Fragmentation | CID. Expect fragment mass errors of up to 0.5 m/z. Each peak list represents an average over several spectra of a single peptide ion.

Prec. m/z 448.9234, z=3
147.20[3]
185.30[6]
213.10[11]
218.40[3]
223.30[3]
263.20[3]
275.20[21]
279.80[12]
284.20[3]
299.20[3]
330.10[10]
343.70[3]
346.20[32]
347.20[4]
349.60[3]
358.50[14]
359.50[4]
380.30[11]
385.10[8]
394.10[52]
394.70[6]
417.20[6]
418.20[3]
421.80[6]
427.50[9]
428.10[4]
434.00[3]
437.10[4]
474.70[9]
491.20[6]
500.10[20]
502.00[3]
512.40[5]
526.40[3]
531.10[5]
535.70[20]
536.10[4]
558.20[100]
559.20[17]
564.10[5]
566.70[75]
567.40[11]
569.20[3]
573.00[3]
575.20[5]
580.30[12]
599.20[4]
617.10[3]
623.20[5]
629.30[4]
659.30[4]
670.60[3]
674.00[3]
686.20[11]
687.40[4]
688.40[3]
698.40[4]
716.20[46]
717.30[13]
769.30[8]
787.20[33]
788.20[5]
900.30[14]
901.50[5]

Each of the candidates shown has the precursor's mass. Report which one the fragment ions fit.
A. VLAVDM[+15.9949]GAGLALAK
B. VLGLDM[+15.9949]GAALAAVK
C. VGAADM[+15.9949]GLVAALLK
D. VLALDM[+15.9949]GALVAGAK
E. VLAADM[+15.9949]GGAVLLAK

Result: D, VLALDM[+15.9949]GALVAGAK. Matched b and y fragment ions: 7 for A, 4 for B, 5 for C, 22 for D and 10 for E.

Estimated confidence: high, 99%
Fragment assignments: 558.20 is y6, 566.70 is y12++, 394.10 is b8++, 716.20 is b7, 787.20 is b8, 346.20 is y4, 275.20 is y3, 500.10 is b10++, 535.70 is b11++, 559.20 is y6 isotope, 900.30 is b9, 358.50 is b7++, 717.30 is b7 isotope, 279.80 is y6++, 686.20 is y8, 213.10 is b2, 330.10 is b6++, 474.70 is y10++, 769.30 is b8-H2O, 385.10 is b8-H2O++, 417.20 is y9++, 788.20 is b8 isotope, 531.10 is y11++, 623.20 is y13++, 659.30 is b6, 428.10 is y5-NH3, 629.30 is y7, 343.70 is y8++, 284.20 is b3